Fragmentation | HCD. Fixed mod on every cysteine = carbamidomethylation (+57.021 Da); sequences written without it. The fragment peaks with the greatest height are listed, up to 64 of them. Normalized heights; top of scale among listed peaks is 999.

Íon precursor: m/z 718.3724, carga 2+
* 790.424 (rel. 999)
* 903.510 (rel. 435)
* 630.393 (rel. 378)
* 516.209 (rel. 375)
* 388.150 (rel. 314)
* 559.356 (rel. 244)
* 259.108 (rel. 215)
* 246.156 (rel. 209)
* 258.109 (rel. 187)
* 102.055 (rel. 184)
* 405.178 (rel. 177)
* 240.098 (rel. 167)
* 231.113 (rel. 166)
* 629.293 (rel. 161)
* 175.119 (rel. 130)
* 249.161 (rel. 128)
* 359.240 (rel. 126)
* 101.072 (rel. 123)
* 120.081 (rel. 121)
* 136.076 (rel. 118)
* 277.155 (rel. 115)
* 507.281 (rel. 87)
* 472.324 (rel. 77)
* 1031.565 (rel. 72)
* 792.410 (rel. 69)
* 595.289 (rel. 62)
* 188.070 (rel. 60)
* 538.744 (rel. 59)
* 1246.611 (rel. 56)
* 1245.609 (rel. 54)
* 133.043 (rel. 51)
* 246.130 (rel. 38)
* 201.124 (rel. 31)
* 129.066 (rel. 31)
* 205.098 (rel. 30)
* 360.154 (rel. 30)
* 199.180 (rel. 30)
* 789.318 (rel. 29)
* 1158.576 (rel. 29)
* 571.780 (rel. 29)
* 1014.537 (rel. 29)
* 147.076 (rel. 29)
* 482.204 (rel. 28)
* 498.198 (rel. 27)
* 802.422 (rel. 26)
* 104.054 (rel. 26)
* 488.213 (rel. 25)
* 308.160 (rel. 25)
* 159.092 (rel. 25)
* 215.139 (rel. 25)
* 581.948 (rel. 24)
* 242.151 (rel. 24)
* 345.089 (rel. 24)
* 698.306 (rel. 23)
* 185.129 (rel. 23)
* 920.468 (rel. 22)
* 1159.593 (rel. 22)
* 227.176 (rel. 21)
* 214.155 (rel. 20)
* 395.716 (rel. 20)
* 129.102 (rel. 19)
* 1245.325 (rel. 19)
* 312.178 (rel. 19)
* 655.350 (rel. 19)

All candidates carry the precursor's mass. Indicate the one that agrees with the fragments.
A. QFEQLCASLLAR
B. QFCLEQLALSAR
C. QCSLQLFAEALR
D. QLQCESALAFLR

Candidate A. Series b and y, matched ions: 11 for A, 3 for B, 2 for C and 2 for D.

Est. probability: 0.98
Fragment annotation: 790.42 -> y7, 903.51 -> y8, 630.39 -> y6, 516.21 -> b4-NH3, 388.15 -> b3-NH3, 559.36 -> y5, 259.11 -> b2-NH3, 246.16 -> y2, 258.11 -> int. EQ, 102.06 -> immonium E, 405.18 -> b3, 240.10 -> int. EQ-H2O, 629.29 -> b5-NH3, 175.12 -> y1, 359.24 -> y3, 101.07 -> a1, 120.08 -> immonium F, 507.28 -> y9-H2O²⁺, 472.32 -> y4, 1031.57 -> y9, 133.04 -> immonium C(cam), 201.12 -> int. SL, 199.18 -> int. LL-CO, 789.32 -> b6-NH3, 1014.54 -> y9-NH3, 242.15 -> int. QL, 185.13 -> int. LA, 227.18 -> int. LL, 214.16 -> int. QL-CO, 395.72 -> y7²⁺